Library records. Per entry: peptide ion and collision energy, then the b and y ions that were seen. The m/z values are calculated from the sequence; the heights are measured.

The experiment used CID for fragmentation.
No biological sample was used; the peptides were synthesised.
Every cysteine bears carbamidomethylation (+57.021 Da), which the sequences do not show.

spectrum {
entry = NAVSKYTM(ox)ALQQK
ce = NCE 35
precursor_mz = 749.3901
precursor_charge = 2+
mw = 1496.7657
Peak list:
"275.171","13"(y2)  "285.156","1"(b3)  "332.177","2"(b6(2+))  "367.697","2"(y6(2+))  "372.188","1"(b4)
"403.230","26"(y3)  "418.221","1"(y7(2+))  "456.218","1"(b8(2+))  "491.737","2"(b9(2+))  "499.752","3"(y8(2+))
"500.283","16"(b5)  "516.314","27"(y4)  "548.279","4"(b10(2+))  "563.800","2"(y9(2+))  "587.351","42"(y5)
"607.316","4"(y10(2+))  "612.308","5"(b11(2+))  "656.850","10"(y11(2+))  "663.346","37"(b6)  "676.337","11"(b12(2+))
"692.369","53"(y12(2+))  "734.387","25"(y6)  "764.394","13"(b7)  "835.434","79"(y7)  "911.429","16"(b8)
"982.466","15"(b9)  "998.498","100"(y8)  "1095.550","55"(b10)  "1223.609","30"(b11)  "1351.667","15"(b12)
}

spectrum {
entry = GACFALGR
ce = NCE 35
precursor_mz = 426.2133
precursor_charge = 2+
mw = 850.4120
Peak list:
"129.066","3"(b2)  "175.119","3"(y1)  "232.140","19"(y2)  "289.096","26"(b3)  "345.224","25"(y3)
"362.184","100"(y6(2+))  "397.703","4"(y7(2+))  "416.262","32"(y4)  "436.165","5"(b4)  "507.202","13"(b5)
"563.330","46"(y5)  "620.286","16"(b6)  "677.308","3"(b7)  "723.361","11"(y6)
}

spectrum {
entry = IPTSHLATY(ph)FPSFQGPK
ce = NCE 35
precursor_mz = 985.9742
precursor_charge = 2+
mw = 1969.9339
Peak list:
"301.187","3"(y3)  "399.224","2"(b4)  "411.229","3"(b8(2+))  "429.246","7"(y4)  "532.744","1"(b9(2+))
"536.283","22"(b5)  "576.314","12"(y5)  "606.278","2"(b10(2+))  "626.276","4"(y10(2+))  "649.367","40"(b6)
"663.346","9"(y6)  "698.321","5"(b12(2+))  "720.404","24"(b7)  "760.399","46"(y7)  "771.855","10"(b13(2+))
"786.866","44"(y13(2+))  "821.452","22"(b8)  "830.382","21"(y14(2+))  "835.884","8"(b14(2+))  "864.395","8"(b15(2+))
"880.906","34"(y15(2+))  "907.467","46"(y8)  "912.921","14"(b16(2+))  "929.432","44"(y16(2+))  "1064.481","20"(b9)
"1150.497","34"(y9)  "1211.550","29"(b10)  "1251.545","56"(y10)  "1308.602","4"(b11)  "1322.582","100"(y11)
"1395.634","5"(b12)  "1435.666","39"(y12)  "1542.703","7"(b13)  "1572.725","6"(y13)  "1659.757","6"(y14)
"1670.761","15"(b14)  "1727.783","4"(b15)  "1760.804","4"(y15)  "1824.836","7"(b16)
}

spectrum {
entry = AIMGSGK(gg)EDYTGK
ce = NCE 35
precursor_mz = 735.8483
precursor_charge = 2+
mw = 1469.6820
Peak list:
"305.182","5"(y3)  "316.169","1"(b3)  "373.190","1"(b4)  "444.716","1"(b8(2+))  "460.222","2"(b5)
"468.245","10"(y4)  "506.241","2"(y8(2+))  "549.757","6"(y9(2+))  "578.267","17"(y10(2+))  "583.272","8"(y5)
"643.788","100"(y11(2+))  "700.330","5"(y12(2+))  "712.315","12"(y6)  "759.382","4"(b7)  "888.424","3"(b8)
"954.453","5"(y7)  "1003.451","7"(b9)  "1011.474","16"(y8)  "1098.506","9"(y9)  "1155.528","23"(y10)
"1166.515","5"(b10)  "1267.562","4"(b11)  "1286.568","11"(y11)  "1324.584","2"(b12)
}

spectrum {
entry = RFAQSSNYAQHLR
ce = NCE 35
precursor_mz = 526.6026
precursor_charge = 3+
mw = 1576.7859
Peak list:
"175.119","9"(y1)  "213.135","6"(y3(2+))  "252.140","3"(b4(2+))  "277.164","3"(y4(2+))  "288.203","22"(y2)
"295.656","4"(b5(2+))  "304.177","3"(b2)  "312.682","19"(y5(2+))  "375.214","9"(b3)  "394.214","28"(y6(2+))
"396.193","4"(b7(2+))  "425.262","49"(y3)  "451.236","22"(y7(2+))  "477.725","72"(b8(2+))  "494.752","15"(y8(2+))
"503.272","34"(b4)  "513.244","10"(b9(2+))  "538.268","4"(y9(2+))  "553.320","90"(y4)  "577.273","1"(b10(2+))
"590.305","22"(b5)  "624.358","100"(y5)  "637.815","9"(y11(2+))  "645.802","32"(b11(2+))  "677.337","19"(b6)
"702.344","24"(b12(2+))  "711.350","3"(y12(2+))  "787.421","31"(y6)  "791.379","69"(b7)  "901.464","19"(y7)
"954.443","18"(b8)  "988.496","1"(y8)  "1025.480","9"(b9)  "1153.538","9"(b10)
}

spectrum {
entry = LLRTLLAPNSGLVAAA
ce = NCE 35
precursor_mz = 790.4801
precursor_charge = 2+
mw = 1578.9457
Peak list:
"331.198","1"(y4)  "383.277","2"(b3)  "484.324","2"(b4)  "540.332","3"(b10(2+))  "568.843","7"(b11(2+))
"588.335","3"(y7)  "597.408","12"(b5)  "625.385","9"(b12(2+))  "674.919","23"(b13(2+))  "677.396","2"(y14(2+))
"702.378","4"(y8)  "710.492","100"(b6)  "733.938","2"(y15(2+))  "745.956","58"(b15(2+))  "781.529","55"(b7)
"799.431","27"(y9)  "870.468","29"(y10)  "878.582","1"(b8)  "983.552","4"(y11)  "992.625","3"(b9)
"1079.657","3"(b10)  "1096.636","1"(y12)  "1136.679","3"(b11)  "1197.684","2"(y13)  "1249.763","8"(b12)
"1348.831","8"(b13)
}

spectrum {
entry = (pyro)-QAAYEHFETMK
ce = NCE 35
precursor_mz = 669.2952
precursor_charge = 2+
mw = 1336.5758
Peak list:
"254.114","1"(b3)  "278.153","8"(y2)  "379.201","24"(y3)  "396.689","16"(y6(2+))  "415.677","2"(b7(2+))
"417.177","11"(b4)  "461.210","5"(y7(2+))  "508.244","23"(y4)  "530.722","3"(b9(2+))  "542.742","32"(y8(2+))
"546.219","3"(b5)  "578.261","28"(y9(2+))  "596.242","3"(b10(2+))  "613.779","3"(y10(2+))  "655.312","74"(y5)
"683.278","31"(b6)  "792.371","100"(y6)  "830.347","22"(b7)  "921.413","55"(y7)  "959.389","40"(b8)
"1060.437","22"(b9)  "1084.477","5"(y8)  "1155.514","2"(y9)  "1191.478","12"(b10)
}

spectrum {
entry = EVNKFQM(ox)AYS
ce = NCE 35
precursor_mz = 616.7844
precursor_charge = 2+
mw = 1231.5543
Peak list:
"229.118","2"(b2)  "269.113","7"(y2)  "340.150","2"(y3)  "343.161","3"(b3)  "447.213","1"(b7(2+))
"471.256","7"(b4)  "482.731","9"(b8(2+))  "487.186","8"(y4)  "502.729","5"(y8(2+))  "552.263","2"(y9(2+))
"564.263","100"(b9(2+))  "746.383","7"(b6)  "762.313","5"(y6)  "890.408","3"(y7)  "893.419","6"(b7)
"964.456","20"(b8)  "1004.451","10"(y8)
}

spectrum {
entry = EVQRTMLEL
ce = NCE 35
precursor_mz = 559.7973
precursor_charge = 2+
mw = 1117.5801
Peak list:
"229.118","3"(b2)  "261.145","10"(y2)  "357.177","7"(b3)  "373.187","4"(b6(2+))  "374.229","11"(y3)
"381.713","1"(y6(2+))  "429.729","9"(b7(2+))  "445.742","7"(y7(2+))  "494.250","100"(b8(2+))  "495.276","5"(y8(2+))
"505.269","2"(y4)  "513.278","6"(b4)  "614.326","3"(b5)  "745.366","12"(b6)  "762.418","4"(y6)
"858.450","22"(b7)  "890.476","6"(y7)  "987.493","7"(b8)
}